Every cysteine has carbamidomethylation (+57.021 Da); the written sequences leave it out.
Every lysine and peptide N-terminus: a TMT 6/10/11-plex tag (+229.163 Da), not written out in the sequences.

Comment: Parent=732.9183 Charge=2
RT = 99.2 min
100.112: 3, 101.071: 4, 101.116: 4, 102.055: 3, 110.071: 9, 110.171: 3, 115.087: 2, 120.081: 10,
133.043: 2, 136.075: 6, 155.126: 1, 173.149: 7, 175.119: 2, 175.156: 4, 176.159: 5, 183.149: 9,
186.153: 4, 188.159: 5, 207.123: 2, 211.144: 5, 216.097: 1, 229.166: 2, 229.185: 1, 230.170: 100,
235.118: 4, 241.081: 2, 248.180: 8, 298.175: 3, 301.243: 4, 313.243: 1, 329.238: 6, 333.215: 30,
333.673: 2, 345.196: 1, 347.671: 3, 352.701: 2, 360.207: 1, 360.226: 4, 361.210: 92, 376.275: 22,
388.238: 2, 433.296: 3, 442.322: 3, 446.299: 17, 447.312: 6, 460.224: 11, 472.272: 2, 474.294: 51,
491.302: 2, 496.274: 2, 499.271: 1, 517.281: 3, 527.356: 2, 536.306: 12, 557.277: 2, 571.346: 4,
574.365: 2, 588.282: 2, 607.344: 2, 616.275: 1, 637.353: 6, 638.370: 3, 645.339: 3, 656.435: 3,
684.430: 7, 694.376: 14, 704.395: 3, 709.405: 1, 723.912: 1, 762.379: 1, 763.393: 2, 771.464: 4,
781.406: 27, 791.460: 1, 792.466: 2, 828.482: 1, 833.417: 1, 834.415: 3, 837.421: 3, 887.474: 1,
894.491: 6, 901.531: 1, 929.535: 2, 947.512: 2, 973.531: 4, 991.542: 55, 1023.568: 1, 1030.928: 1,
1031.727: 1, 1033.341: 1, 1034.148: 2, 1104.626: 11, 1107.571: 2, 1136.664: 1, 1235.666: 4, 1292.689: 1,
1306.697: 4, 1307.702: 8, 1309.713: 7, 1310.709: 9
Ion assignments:
mz,ion
376.275,y1 +K
536.306,y2 +C
637.353,y3 +T
694.376,y4 +G
781.406,y5 +S
894.491,y6 +I
991.542,y7 +P
496.274,y7^2
1104.626,y8 +L
361.210,b1 +M
474.294,b2 +L
571.346,b3 +P
684.430,b4 +I
771.464,b5 +S
828.482,b6 +G
929.535,b7 +T
763.393,y5-H2O
973.531,y7-H2O
333.215,a1
446.299,a2
656.435,a4
901.531,a7
723.912,parent-H2O^2
183.149,internal LP-CO
211.144,internal LP
298.175,internal PIS
616.275,internal PISGTC
133.043,C(cam) immonium
230.170,cleaved tag
Top hit: MLPISGTCK, 0.99
Modifications: only the fixed ones | Chemical formula: C58[13C]8H115N13[15N]2O17S2 | Explained intensity: 68% | Bonds covered: 8 of 8 | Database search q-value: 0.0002 | From protein: THUMP domain-containing protein 1 (Thumpd1, Q99J36) | Species: Mus musculus | Residues whose order the peaks leave open: none

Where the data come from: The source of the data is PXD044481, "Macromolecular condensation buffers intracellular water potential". This sample is of Mus musculus origin. Sample details: material: primary lung fibroblasts; tmt channels: control, hypoosmotic, hyperosmotic, low temperature, high temperature (duplicates) mixed in one run. Digestion: trypsin. The spectra come from Q Exactive, and fragmentation was by HCD.